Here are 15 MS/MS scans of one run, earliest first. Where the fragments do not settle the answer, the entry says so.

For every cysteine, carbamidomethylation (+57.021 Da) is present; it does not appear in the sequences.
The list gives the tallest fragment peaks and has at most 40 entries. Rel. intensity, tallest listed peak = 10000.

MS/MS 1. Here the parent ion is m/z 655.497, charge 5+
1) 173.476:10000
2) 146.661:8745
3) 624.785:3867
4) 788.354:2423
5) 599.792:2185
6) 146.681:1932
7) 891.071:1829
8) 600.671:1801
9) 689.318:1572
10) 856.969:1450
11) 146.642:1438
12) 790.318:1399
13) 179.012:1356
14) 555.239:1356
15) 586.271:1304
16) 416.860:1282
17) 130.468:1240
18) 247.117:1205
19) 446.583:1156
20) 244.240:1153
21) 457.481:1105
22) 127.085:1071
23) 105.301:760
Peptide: no reliable match

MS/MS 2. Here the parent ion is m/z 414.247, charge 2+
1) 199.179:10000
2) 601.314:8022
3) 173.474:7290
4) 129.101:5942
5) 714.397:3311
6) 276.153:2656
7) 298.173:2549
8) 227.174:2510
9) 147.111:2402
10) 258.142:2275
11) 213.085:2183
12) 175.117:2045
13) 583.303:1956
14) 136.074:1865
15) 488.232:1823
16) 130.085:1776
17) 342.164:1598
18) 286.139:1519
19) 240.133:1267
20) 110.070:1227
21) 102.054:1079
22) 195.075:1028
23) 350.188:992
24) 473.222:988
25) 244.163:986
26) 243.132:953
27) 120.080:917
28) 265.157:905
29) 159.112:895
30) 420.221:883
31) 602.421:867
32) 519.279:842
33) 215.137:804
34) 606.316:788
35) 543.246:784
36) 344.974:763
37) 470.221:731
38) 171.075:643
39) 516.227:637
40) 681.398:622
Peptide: LLDIPEK
Reliability: 0.55
Other contenders: IILDEPK, probability 0.05; none of these, probability 0.40
Different peptides fit this precursor.
Peak identities for the first candidate:
102.054	immonium E
129.101	y1-H2O
130.085	y1-NH3
147.111	y1
199.179	a2
227.174	b2
258.142	y2-H2O
276.153	y2
583.303	y5-H2O
601.314	y5
714.397	y6

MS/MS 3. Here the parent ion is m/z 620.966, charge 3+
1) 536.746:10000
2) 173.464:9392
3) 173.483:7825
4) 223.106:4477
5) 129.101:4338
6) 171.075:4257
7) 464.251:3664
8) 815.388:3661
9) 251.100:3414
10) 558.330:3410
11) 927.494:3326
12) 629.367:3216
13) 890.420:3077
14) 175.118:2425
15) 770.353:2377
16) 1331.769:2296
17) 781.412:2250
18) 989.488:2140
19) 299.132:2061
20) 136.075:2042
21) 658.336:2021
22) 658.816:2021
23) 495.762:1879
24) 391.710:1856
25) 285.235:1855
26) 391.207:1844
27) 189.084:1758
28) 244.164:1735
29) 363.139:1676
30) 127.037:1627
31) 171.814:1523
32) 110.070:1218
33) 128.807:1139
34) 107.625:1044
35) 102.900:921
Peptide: not identified

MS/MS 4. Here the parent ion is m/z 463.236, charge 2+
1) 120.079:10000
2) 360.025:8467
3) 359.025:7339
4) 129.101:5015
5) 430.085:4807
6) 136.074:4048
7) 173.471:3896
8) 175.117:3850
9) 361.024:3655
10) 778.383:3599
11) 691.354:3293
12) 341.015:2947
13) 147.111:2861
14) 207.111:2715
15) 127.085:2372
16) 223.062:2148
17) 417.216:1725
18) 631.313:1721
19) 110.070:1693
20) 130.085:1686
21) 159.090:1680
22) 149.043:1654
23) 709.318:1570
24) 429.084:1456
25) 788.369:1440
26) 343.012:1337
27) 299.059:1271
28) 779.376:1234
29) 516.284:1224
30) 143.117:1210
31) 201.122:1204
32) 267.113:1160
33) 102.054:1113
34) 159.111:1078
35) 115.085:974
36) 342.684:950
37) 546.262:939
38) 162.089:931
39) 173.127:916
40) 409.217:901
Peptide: FSGALDTSK
Reliability: 0.65
Other contenders: none of these, probability 0.35
Peak identities:
120.079	immonium F
129.101	y1-H2O
130.085	y1-NH3
147.111	y1
207.111	a2
691.354	y7
778.383	y8

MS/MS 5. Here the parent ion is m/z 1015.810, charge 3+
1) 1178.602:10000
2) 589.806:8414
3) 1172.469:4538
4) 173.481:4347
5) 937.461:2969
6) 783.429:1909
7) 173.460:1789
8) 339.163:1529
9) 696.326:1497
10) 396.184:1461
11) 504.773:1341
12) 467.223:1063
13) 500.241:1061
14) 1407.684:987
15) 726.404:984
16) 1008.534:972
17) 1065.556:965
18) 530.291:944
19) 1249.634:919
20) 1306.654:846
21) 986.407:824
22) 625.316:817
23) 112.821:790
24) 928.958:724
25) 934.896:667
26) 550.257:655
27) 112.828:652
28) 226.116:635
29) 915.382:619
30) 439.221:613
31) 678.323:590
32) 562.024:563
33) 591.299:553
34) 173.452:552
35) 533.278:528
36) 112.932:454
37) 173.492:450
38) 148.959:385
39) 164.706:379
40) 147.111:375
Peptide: unidentified

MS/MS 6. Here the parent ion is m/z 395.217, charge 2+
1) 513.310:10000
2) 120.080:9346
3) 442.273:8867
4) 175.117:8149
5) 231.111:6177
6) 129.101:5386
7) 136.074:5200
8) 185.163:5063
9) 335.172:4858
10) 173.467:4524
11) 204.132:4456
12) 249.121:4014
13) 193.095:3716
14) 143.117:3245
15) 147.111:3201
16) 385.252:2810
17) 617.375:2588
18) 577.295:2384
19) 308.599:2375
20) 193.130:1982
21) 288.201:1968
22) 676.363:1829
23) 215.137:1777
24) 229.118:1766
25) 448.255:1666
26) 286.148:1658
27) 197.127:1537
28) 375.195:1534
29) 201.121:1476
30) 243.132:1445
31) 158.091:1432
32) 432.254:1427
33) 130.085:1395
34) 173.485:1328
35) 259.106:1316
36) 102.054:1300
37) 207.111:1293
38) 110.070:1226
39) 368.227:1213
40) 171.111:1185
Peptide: EFAGPLR
Reliability: 0.90
Other contenders: none
Cleavages seen: 5 of 6
Peak identities:
102.054	a1
120.080	immonium F
158.091	y1-NH3
175.117	y1
249.121	a2
259.106	b2-H2O
288.201	y2
368.227	y3-NH3
385.252	y3
442.273	y4
513.310	y5
Probably co-isolated: IVEIMGK, 2+, precursor 395.23. Ions: y1 147.111, y2 204.132, y3 335.172, y4 448.255, y5 577.295, y6 676.363

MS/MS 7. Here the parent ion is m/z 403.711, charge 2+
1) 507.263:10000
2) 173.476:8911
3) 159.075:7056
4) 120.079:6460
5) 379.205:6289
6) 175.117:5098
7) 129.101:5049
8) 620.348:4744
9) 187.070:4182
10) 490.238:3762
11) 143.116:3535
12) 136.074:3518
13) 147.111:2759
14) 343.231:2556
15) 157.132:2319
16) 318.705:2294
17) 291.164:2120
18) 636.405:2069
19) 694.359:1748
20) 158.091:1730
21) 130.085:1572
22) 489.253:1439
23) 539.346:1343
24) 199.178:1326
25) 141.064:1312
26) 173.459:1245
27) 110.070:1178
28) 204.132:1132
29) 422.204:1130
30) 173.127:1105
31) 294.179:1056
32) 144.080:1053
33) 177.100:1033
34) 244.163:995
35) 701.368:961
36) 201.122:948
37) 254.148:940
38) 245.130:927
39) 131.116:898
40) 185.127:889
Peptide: DALQGFR
Reliability: 0.75
Other contenders: none of these, probability 0.25
Peak identities:
120.079	immonium F
157.132	AL-CO internal
158.091	y1-NH3
159.075	a2
175.117	y1
185.127	AL internal
187.070	b2
379.205	y3
489.253	y4-H2O
490.238	y4-NH3
507.263	y4
620.348	y5

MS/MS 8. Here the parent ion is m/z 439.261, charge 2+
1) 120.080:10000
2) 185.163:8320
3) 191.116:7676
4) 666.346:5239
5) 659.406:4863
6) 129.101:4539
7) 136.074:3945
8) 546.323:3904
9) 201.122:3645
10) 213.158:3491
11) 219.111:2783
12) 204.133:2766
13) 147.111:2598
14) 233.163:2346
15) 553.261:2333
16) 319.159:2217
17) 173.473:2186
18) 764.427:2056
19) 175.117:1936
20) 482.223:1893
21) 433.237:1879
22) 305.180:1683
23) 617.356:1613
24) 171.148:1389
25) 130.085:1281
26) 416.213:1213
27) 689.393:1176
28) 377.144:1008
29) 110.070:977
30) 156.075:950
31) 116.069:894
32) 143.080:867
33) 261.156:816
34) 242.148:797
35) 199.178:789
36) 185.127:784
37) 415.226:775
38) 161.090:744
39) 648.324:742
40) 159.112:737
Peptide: AFLLQSAK
Reliability: 0.90
Other contenders: none
Cleavages seen: 5 of 7
Peak identities:
120.080	immonium F
129.101	y1-H2O
130.085	y1-NH3
147.111	y1
191.116	a2
201.122	y2-NH3
219.111	b2
233.163	FL-CO internal
242.148	LQ internal
261.156	FL internal
305.180	y3
415.226	y4-H2O
416.213	y4-NH3
433.237	y4
546.323	y5
659.406	y6

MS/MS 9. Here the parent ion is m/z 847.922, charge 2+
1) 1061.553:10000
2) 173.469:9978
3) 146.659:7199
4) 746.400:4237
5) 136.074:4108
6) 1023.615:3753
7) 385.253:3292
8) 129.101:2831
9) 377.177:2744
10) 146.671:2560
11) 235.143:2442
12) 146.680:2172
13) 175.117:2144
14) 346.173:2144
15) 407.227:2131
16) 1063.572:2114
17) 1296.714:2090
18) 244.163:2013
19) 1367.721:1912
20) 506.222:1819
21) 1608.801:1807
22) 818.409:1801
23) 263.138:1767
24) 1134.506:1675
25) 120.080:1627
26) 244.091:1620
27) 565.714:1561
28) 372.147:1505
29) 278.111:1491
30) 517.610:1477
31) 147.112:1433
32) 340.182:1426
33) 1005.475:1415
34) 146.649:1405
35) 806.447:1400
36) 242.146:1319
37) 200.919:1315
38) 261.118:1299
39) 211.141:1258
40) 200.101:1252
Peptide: VYNEQPAFPLEYPK
Reliability: 0.95
Other contenders: none
Cleavages seen: 8 of 13
Peak identities:
120.080	immonium F
129.101	y1-H2O
136.074	immonium Y
147.112	y1
235.143	a2
244.163	y2
263.138	b2
340.182	PLE internal
372.147	NEQ internal
377.177	b3
407.227	y3
506.222	b4
746.400	y6
1061.553	y9

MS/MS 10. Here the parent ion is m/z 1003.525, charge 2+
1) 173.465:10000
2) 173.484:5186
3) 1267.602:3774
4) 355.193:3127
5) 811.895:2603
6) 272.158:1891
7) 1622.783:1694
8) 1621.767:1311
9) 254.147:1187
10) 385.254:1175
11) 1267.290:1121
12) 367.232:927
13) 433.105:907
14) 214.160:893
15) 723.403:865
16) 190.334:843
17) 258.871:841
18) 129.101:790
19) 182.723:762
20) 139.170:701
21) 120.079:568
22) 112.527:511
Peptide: no reliable match

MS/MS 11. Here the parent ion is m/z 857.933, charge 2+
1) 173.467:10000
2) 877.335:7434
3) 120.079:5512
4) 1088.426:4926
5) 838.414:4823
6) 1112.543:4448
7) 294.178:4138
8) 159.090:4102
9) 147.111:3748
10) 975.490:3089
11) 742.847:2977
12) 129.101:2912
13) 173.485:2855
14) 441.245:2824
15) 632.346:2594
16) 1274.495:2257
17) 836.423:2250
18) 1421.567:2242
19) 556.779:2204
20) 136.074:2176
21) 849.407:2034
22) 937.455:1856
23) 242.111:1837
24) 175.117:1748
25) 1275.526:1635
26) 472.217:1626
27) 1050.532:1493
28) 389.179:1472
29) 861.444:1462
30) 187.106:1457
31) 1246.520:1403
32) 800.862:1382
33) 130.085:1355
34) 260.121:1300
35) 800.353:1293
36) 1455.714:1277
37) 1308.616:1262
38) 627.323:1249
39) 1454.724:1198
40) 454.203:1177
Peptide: none found

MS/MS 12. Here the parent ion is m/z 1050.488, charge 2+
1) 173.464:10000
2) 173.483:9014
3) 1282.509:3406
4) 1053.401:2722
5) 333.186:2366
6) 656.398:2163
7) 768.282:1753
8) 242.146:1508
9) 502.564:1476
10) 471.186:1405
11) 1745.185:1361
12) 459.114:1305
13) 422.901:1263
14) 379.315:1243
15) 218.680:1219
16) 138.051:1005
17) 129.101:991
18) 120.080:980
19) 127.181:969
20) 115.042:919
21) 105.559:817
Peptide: not identified

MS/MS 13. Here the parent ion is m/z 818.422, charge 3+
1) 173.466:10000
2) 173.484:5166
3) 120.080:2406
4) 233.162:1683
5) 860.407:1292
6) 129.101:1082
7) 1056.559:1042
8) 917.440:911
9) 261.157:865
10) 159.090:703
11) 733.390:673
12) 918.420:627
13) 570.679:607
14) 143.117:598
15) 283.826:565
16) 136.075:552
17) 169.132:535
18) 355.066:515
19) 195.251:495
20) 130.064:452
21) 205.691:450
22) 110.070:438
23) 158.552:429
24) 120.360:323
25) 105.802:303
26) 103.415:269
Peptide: no reliable match

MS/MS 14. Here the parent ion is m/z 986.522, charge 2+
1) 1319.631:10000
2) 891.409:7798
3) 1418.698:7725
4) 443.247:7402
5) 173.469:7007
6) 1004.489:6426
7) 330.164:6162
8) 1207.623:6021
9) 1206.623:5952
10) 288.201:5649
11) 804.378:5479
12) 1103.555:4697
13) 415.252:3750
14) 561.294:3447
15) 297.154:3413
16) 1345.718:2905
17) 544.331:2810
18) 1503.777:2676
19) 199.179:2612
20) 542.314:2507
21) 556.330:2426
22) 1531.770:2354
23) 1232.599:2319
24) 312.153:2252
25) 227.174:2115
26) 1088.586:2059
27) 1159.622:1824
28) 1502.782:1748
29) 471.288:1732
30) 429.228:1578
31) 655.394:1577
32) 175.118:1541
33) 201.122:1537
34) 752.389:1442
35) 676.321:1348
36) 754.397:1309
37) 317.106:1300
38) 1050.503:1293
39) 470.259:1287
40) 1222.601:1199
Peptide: LIGADPAQPIEYLSEISR
Reliability: 0.60
Other contenders: none of these, probability 0.40
Peak identities:
175.118	y1
199.179	a2
227.174	b2
470.259	b5
1206.623	y10
1207.623	y10 isotope
1502.782	y13
1503.777	y13 isotope

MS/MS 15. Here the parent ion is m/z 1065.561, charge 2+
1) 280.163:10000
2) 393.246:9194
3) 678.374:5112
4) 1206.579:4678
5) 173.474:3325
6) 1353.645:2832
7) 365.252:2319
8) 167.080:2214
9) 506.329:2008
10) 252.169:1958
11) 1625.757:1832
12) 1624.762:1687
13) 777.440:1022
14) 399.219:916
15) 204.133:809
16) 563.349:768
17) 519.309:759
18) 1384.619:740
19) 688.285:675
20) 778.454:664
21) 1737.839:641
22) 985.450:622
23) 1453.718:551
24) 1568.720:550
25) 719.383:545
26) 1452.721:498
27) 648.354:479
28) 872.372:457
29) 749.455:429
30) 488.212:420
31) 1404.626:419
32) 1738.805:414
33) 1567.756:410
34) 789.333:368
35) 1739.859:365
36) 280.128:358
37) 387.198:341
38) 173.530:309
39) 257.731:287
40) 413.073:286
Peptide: not identified

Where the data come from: This sample is of Labeo rohita origin. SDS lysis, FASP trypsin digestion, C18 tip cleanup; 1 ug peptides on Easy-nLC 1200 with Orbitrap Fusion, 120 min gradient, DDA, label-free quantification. The enzyme used for digestion was trypsin. The peptide ions were fragmented by HCD; the mass spectrometer was Orbitrap Fusion.